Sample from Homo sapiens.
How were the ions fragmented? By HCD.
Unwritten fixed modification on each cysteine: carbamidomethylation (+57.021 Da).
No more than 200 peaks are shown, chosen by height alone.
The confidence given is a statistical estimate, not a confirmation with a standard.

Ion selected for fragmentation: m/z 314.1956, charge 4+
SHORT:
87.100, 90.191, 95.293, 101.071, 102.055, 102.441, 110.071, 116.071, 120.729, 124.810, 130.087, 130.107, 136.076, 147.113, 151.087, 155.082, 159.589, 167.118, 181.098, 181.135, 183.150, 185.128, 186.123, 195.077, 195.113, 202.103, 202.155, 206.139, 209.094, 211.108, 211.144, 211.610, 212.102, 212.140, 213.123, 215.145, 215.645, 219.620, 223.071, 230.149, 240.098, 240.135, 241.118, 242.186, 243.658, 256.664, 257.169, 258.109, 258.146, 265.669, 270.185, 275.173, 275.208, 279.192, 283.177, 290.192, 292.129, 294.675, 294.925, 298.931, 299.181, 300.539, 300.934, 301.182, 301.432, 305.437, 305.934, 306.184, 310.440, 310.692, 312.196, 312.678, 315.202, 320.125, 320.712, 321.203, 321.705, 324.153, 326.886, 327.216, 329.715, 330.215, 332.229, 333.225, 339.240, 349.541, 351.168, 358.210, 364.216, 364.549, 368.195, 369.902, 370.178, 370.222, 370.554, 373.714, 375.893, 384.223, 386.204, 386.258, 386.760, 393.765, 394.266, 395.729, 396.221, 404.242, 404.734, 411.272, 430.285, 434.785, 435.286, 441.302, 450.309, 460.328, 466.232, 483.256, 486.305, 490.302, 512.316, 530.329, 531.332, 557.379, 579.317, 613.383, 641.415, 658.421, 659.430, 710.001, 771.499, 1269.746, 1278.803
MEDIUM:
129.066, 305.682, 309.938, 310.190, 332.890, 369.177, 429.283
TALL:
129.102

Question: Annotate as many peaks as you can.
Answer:
| m/z | ion |
|---|---|
| 101.071 | imm(Q) |
| 102.055 | imm(E) |
| 129.102 | y1-18 |
| 130.087 | y1-17 |
| 130.107 | y1-18 M+1 |
| 147.113 | y1 |
| 215.145 | y4(2+) |
| 215.645 | y4(2+) M+1 |
| 230.149 | a2 |
| 240.135 | b2-18 |
| 241.118 | b2-17 |
| 256.664 | y5-18(2+) |
| 258.146 | b2 |
| 265.669 | y5(2+) |
| 275.208 | y2 |
| 283.177 | PGK internal |
| 290.192 | y8(3+) |
| 309.938 | prec-17(4+) |
| 310.190 | prec-17(4+) M+1 |
| 310.440 | prec-17(4+) M+2 |
| 310.692 | prec-17(4+) M+3 |
| 320.712 | y6-18(2+) |
| 321.203 | y6-17(2+) |
| 321.705 | y6-17(2+) M+1 |
| 329.715 | y6(2+) |
| 330.215 | y6(2+) M+1 |
| 332.229 | y3 |
| 339.240 | PLK internal |
| 358.210 | a3 |
| 368.195 | b3-18 |
| 369.177 | b3-17 |
| 370.178 | b3-17 M+1 |
| 375.893 | y10(3+) |
| 384.223 | KTPG internal |
| 386.204 | b3 |
| 386.258 | y7(2+) |
| 386.760 | y7(2+) M+1 |
| 404.242 | b7-18(2+) |
| 404.734 | b7-17(2+) |
| 411.272 | y4-18 |
| 429.283 | y4 |
| 430.285 | y4 M+1 |
| 434.785 | y8(2+) |
| 435.286 | y8(2+) M+1 |
| 466.232 | b4-17 |
| 483.256 | b4 |
| 490.302 | y9-17(2+) |
| 512.316 | y5-18 |
| 530.329 | y5 |
| 531.332 | y5 M+1 |
| 579.317 | b5-17 |
| 658.421 | y6 |

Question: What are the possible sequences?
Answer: KEQPLKTPGKK
Assignment confidence: high

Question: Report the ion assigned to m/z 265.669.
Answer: m/z 265.669 is labelled y5(2+), which refers to the last 5 residues (TPGKK), charge 2+.

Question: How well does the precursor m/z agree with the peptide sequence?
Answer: From the calculated m/z, 314.1949, an error of +2.4 ppm follows.